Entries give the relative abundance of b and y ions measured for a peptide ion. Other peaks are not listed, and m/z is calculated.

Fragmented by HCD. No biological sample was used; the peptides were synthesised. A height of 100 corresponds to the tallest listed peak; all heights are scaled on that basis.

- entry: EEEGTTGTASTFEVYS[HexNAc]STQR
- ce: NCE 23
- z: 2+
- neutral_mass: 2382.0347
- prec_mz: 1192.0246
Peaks
175.119 [24] = y1+,
303.178 [22] = y2+,
404.225 [31] = y3+,
491.257 [100] = y4+,
546.204 [76] = b5+,
647.252 [59] = b6+,
704.273 [21] = b7+,
781.369 [23] = y5+,
805.321 [79] = b8+,
876.358 [76] = b9+,
944.432 [95] = y6+,
963.390 [28] = b10+,
1043.500 [23] = y7+,
1064.438 [21] = b11+,
1172.543 [36] = y8+,
1340.549 [60] = b13+,
1439.617 [80] = b14+,
1507.691 [82] = y11+,
1578.728 [29] = y12+
//

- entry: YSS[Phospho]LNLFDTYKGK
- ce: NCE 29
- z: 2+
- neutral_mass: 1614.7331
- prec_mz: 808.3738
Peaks
147.113 [8] = y1+,
204.134 [49] = y2+,
332.229 [18] = y3+,
495.293 [10] = y4+,
596.340 [33] = y5+,
599.827 [7] = y10++,
711.367 [47] = y6+,
726.842 [6] = y12++,
858.436 [100] = y7+,
971.520 [45] = y8+,
1085.563 [58] = y9+,
1198.647 [18] = y10+
//

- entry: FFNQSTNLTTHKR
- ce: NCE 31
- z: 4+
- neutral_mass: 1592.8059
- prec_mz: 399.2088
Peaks
152.111 [2] = y2++,
175.119 [60] = y1+,
220.640 [15] = y3++,
271.164 [15] = y4++,
295.144 [37] = b2+,
303.214 [27] = y2+,
321.688 [41] = y5++,
378.230 [41] = y6++,
409.187 [27] = b3+,
435.251 [55] = y7++,
440.273 [39] = y3+,
485.775 [41] = y8++,
529.291 [14] = y9++,
537.246 [12] = b4+,
541.320 [67] = y4+,
642.368 [100] = y5+,
650.342 [7] = y11++,
755.452 [21] = y6+,
869.495 [7] = y7+
//

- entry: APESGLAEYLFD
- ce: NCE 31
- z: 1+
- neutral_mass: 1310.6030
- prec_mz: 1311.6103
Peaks
169.097 [9] = b2+,
281.113 [12] = y2+,
298.140 [18] = b3+,
385.172 [8] = b4+,
394.197 [6] = y3+,
442.193 [25] = b5+,
555.277 [100] = b6+,
626.314 [44] = b7+,
755.357 [70] = b8+,
918.420 [61] = b9+,
1031.504 [28] = b10+,
1178.573 [8] = b11+
//

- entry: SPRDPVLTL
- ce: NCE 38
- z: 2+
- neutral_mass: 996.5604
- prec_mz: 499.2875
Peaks
132.102 [26] = y1+,
228.614 [7] = b4++,
233.150 [59] = y2+,
277.140 [8] = b5++,
326.674 [1] = b6++,
341.193 [9] = b3+,
433.740 [1] = b8++,
456.220 [48] = b4+,
553.273 [24] = b5+,
652.341 [100] = b6+,
765.425 [51] = b7+,
866.473 [6] = b8+
//

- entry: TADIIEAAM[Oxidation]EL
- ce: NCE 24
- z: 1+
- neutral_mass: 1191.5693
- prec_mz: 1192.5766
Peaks
288.119 [5] = b3+,
401.203 [20] = b4+,
408.180 [14] = y3+,
479.217 [15] = y4+,
514.287 [18] = b5+,
550.254 [34] = y5+,
643.330 [36] = b6+,
679.297 [57] = y6+,
714.367 [60] = b7+,
785.404 [80] = b8+,
792.381 [22] = y7+,
905.465 [4] = y8+,
932.439 [68] = b9+,
1061.482 [100] = b10+
//

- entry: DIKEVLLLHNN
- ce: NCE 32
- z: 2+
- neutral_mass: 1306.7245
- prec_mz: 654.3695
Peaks
133.061 [8] = y1+,
229.118 [13] = b2+,
247.104 [33] = y2+,
357.213 [20] = b3+,
384.163 [100] = y3+,
486.256 [36] = b4+,
497.247 [38] = y4+,
531.321 [13] = b9++,
540.314 [55] = y9++,
585.324 [15] = b5+,
588.343 [15] = b10++,
596.856 [11] = y10++,
610.331 [28] = y5+,
698.408 [9] = b6+,
723.415 [32] = y6+,
811.492 [10] = b7+,
822.483 [27] = y7+,
924.576 [9] = b8+,
951.526 [32] = y8+,
1061.635 [4] = b9+,
1079.621 [11] = y9+
//

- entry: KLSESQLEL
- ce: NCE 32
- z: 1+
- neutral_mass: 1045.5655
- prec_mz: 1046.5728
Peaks
242.186 [13] = b2+,
261.145 [3] = y2+,
329.218 [11] = b3+,
374.229 [6] = y3+,
458.261 [22] = b4+,
502.287 [3] = y4+,
673.352 [71] = b6+,
786.436 [100] = b7+,
915.478 [85] = b8+
//

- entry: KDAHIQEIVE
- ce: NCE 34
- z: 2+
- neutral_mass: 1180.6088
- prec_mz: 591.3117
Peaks
148.060 [46] = y1+,
244.129 [4] = b2+,
247.129 [52] = y2+,
315.166 [3] = b3+,
347.188 [22] = b6++,
411.709 [100] = b7++,
452.225 [18] = b4+,
468.251 [39] = b8++,
517.785 [4] = b9++,
565.309 [21] = b5+,
693.368 [11] = b6+,
822.410 [51] = b7+,
935.495 [32] = b8+,
1034.563 [4] = b9+
//

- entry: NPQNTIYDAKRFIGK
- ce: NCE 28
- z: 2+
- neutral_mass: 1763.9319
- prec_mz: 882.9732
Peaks
147.113 [22] = y1+,
204.134 [19] = y2+,
212.103 [12] = b2+,
340.162 [28] = b3+,
454.204 [12] = b4+,
464.287 [16] = y4+,
555.252 [12] = b5+,
620.388 [19] = y5+,
668.336 [19] = b6+,
724.868 [12] = b12++,
777.425 [38] = y13++,
781.410 [53] = b13++,
809.920 [16] = b14++,
825.952 [100] = y14++,
934.547 [16] = y8+,
946.427 [16] = b8+,
1097.610 [50] = y9+,
1210.694 [19] = y10+,
1311.742 [12] = y11+,
1425.785 [38] = y12+
//